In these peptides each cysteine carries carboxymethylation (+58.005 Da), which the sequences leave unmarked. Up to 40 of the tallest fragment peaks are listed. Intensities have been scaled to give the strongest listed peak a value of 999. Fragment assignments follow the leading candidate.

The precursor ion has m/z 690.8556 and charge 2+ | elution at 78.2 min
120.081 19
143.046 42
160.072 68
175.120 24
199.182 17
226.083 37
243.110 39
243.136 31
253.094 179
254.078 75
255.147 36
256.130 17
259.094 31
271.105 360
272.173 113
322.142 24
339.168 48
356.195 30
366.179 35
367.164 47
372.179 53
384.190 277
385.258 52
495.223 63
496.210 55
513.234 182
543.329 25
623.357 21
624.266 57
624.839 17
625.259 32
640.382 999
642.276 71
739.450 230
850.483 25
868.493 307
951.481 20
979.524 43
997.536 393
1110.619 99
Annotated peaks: 175.120 -> y1+, 272.173 -> y2+, 385.258 -> y3+, 543.329 -> y5+, 640.382 -> y6+, 739.450 -> y7+, 868.493 -> y8+, 997.536 -> y9+, 1110.619 -> y10+, 143.046 -> b1+, 271.105 -> b2+, 384.190 -> b3+, 513.234 -> b4+, 642.276 -> b5+, 255.147 -> y2-NH3+, 623.357 -> y6-NH3+, 850.483 -> y8-H2O+, 979.524 -> y9-H2O+, 253.094 -> b2-H2O+, 254.078 -> b2-NH3+, 366.179 -> b3-H2O+, 367.164 -> b3-NH3+, 495.223 -> b4-H2O+, 496.210 -> b4-NH3+, 624.266 -> b5-H2O+, 243.110 -> a2+, 356.195 -> a3+, 243.136 -> LE internal, 256.130 -> PSA internal, 259.094 -> EE internal, 372.179 -> LEE internal
Leading candidate: (+27.99)-NQLEEVPSALPR
Estimated probability: 60%
Other possibilities: another sequence or form (40%)
Neutral mass: 1379.697 Da

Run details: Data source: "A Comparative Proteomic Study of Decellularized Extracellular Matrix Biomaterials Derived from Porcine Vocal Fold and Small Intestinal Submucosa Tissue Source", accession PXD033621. Species sampled: Sus scrofa. Vocal fold dECM made by NaCl lysis, nuclease and isopropanol washes, then cryomilling. Lysates run as a single stacking gel band, reduced with DTT, alkylated with iodoacetic acid, trypsin digested. Nano-LC C18 3 h gradient, Orbitrap Fusion, HCD top speed. Recorded for this sample: material: vocal fold; treatment: decellularized. Digestion protease: trypsin. Recorded on Orbitrap Fusion.